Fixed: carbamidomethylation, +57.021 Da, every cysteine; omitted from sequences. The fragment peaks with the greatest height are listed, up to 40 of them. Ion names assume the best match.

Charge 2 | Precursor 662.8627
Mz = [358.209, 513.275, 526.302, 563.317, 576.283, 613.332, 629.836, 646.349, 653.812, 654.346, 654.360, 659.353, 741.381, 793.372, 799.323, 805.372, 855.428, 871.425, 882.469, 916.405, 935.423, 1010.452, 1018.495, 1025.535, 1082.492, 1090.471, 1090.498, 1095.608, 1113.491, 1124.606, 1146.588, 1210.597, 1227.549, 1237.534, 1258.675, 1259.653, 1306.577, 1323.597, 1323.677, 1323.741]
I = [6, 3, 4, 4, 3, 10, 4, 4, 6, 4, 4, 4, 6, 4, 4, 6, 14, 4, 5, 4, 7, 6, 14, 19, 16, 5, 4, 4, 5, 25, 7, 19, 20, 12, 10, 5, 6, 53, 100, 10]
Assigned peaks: 358.21 y3 +PNK, 526.30 y5 +PA, 613.33 y6 +S, 741.38 y7 +Q, 855.43 y8 +N, 1025.54 y10 +GL, 513.28 y10(2+), 1124.61 y11 +V, 654.35 parent-17(2+)
Peptide call: TVVGLNQSPAPNK
Reliability: 99%
Molecular formula: C57H97N17O19
Monoisotopic mass: 1323.7147 Da
Cleavages seen: 7 of 12
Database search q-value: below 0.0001
Source protein: Histidine kinase (D1632_08240, A0A3M7LBM3)
Residues: 162-174
Taxon: Chryseobacterium nematophagum
Order not shown by the fragments: T1-V2, G4-L5, P9-A10, P11-K13

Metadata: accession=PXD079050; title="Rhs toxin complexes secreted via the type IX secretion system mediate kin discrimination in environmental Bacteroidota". organism=Chryseobacterium nematophagum. The sample: material: culture supernatant (secreted proteins); time: overnight culture; extract: TCA precipitation. Enzyme used for proteolysis: trypsin. The peptides were measured on timsTOF HT.